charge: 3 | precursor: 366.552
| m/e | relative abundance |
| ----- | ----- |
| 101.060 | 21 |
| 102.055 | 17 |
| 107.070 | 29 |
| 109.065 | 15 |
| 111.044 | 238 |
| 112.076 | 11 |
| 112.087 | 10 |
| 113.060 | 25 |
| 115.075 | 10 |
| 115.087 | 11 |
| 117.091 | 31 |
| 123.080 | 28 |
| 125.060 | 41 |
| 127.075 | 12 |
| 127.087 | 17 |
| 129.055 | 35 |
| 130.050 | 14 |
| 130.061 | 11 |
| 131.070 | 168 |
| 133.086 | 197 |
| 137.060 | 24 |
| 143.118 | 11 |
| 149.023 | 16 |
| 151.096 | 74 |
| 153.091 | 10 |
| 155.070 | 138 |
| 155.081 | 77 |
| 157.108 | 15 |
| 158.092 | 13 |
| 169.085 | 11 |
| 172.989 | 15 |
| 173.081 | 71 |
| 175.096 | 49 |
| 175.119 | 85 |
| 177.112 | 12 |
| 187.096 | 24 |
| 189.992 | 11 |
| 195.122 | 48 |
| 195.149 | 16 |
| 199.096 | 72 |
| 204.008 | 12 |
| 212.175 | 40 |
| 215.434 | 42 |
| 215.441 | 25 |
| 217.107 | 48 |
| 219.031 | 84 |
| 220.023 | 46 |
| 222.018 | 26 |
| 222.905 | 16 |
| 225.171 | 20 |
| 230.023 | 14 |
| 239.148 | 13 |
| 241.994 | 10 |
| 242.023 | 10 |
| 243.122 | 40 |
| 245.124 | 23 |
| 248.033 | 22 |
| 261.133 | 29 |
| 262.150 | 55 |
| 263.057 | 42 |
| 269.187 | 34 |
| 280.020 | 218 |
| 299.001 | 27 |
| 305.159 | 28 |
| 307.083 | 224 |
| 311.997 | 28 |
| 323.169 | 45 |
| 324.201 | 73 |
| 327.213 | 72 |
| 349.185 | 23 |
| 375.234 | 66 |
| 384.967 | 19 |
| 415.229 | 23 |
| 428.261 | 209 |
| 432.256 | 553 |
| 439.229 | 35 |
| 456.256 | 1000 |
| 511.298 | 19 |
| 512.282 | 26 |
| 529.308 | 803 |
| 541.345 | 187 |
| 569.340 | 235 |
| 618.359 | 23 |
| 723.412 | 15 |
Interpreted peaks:
| m/z | ion |
|---|---|
| 175.119 | y1 |
| 262.150 | y2 |
| 375.234 | y3 |
| 432.256 | y4 |
| 529.308 | y5 |
| 327.213 | b3 |
| 456.256 | b4 |
| 569.340 | b5 |
| 723.412 | b7 |
| 157.108 | y1-H2O |
| 158.092 | y1-NH3 |
| 245.124 | y2-NH3 |
| 415.229 | y4-NH3 |
| 511.298 | y5-H2O |
| 512.282 | y5-NH3 |
| 127.087 | b2-NH3(2+) |
| 439.229 | b4-NH3 |
| 428.261 | a4 |
| 541.345 | a5 |
| 155.081 | internal-PG |
| 102.055 | imm. E |
| 112.087 | imm. R-NH3 |
Best hit: RLGELPGLSR [0.99]
Modified residues: none; Calculated monoisotopic mass: 1096.6353 Da; Intensity explained: 56%; Protein match: Small ribosomal subunit protein uS4 (rpsD, P48939); Taxon: Synechocystis sp.; Residues whose order the peaks leave open: R1-G3

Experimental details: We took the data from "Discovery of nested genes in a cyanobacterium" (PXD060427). The analysed material came from Synechocystis sp. PCC 6803. Conditions of this sample: strain: PCC 6803 wild type; material: cells; genotype: wild type carrying rhamnose-inducible FLAG-tagged protein plasmid; medium: CD medium, high-density cultivation; time: 24 h after rhamnose induction; extract: anti-FLAG co-immunoprecipitation eluate. Digest: trypsin. Instrument for these spectra: Q Exactive HF. These are deconvoluted peaks, so an ion of higher charge, the precursor included, can appear at its 1+ m/z.